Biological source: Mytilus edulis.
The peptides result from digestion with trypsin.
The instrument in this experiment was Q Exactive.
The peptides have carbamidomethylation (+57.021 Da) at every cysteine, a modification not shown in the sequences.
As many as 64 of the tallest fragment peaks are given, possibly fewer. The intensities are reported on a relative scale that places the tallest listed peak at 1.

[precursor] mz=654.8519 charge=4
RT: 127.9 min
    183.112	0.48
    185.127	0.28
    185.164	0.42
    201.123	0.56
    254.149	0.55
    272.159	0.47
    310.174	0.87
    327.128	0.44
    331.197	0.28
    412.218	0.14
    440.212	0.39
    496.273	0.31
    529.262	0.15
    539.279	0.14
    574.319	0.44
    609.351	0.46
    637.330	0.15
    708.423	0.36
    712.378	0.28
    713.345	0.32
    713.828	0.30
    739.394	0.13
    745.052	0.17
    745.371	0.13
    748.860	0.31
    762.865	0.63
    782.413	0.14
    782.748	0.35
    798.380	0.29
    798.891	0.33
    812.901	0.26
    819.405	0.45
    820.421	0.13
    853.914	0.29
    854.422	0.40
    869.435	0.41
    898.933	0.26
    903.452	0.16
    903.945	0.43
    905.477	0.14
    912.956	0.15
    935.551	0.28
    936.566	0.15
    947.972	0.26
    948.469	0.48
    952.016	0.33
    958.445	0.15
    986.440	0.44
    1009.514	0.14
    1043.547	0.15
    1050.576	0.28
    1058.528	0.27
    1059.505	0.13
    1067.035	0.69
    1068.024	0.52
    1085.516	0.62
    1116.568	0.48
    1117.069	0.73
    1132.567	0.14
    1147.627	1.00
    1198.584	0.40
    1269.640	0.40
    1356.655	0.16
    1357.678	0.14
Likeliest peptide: LSALVDDFARPFHPDNLVLSVYK
Match probability: 99%
Close rivals: none in contention
Calculated mass: 2615.3748 Da
Intensity explained: 47%
Protein's organism: Mytilus edulis
Residues whose order the peaks leave open: L1-S2, F8-H13, N16-L17, S20-V21, Y22-K23
Annotation:
m/z 310.174: y2+
m/z 496.273: y4+
m/z 609.351: y5+
m/z 708.423: y6+
m/z 935.551: y8+
m/z 1050.576: y9+
m/z 1147.627: y10+
m/z 574.319: y10++
m/z 952.016: y16++
m/z 1009.514: y17++
m/z 1067.035: y18++
m/z 1116.568: y19++
m/z 782.413: y20+++
m/z 201.123: b2+
m/z 272.159: b3+
m/z 1058.528: y18-NH3++
m/z 183.112: b2-H2O+
m/z 254.149: b3-H2O+
m/z 327.128: PDN internal
m/z 440.212: PDNL internal
m/z 539.279: PDNLV internal
m/z 782.748: y20+++ 13C
m/z 1117.069: y19++ 13C